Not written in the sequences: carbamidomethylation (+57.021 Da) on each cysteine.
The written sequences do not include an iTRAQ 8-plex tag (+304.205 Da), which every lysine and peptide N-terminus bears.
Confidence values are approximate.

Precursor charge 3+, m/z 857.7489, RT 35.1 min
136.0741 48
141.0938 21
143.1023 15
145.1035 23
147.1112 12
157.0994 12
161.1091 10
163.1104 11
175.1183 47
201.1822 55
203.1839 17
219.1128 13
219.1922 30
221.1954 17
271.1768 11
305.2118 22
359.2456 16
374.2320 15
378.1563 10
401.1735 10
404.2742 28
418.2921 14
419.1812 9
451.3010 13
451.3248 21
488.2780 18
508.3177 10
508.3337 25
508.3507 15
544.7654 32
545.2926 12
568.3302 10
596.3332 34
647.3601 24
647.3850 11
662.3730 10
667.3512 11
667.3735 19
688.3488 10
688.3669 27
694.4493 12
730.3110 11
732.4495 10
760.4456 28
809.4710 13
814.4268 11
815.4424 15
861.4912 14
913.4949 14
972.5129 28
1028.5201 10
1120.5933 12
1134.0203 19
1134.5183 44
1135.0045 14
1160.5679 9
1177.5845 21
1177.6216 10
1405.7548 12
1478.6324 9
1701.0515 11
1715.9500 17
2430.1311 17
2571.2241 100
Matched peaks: 175.1183 (y1) | 359.2456 (y3) | 488.2780 (y4) | 688.3669 (y6) | 544.7654 (y9++) | 596.3332 (b3) | 667.3735 (b4) | 814.4268 (b5) | 913.4949 (b6) | 271.1768 (y2-NH3) | 1478.6324 (y12-NH3) | 1134.0203 (b17-NH3++) | 568.3302 (a3) | 2571.2241 (parent) | 401.1735 (internal DER) | 136.0741 (imm. Y) | 305.2118 (whole tag) | 1134.5183 (b17-NH3++ isotope)
Proposed peptide: SGFAFVYYEDERDAEEAIR, probability 0.99
Modifications: only the fixed ones | Elemental formula: C108[13C]7H167N28[15N]O38 | Theoretical neutral mass: 2570.2232 Da | Mass error: +0.6 ppm | Explained intensity: 40% | Cleavages seen: 9 of 18 | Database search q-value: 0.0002 | Taxon: Arachis hypogaea | Neutral mass: 2570.225 Da | Order not shown by the fragments: S1-F3, Y7-D10, E11-D13, A14-E15, A17-I18

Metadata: The sample under study is from Arachis hypogaea. Sample details: run type: fraction series; material: shell; extract: high-pH reversed-phase peptide fraction; itraq channels: mixed treatment conditions. Digestion was done with trypsin. Instrument for these spectra: TripleTOF 5600.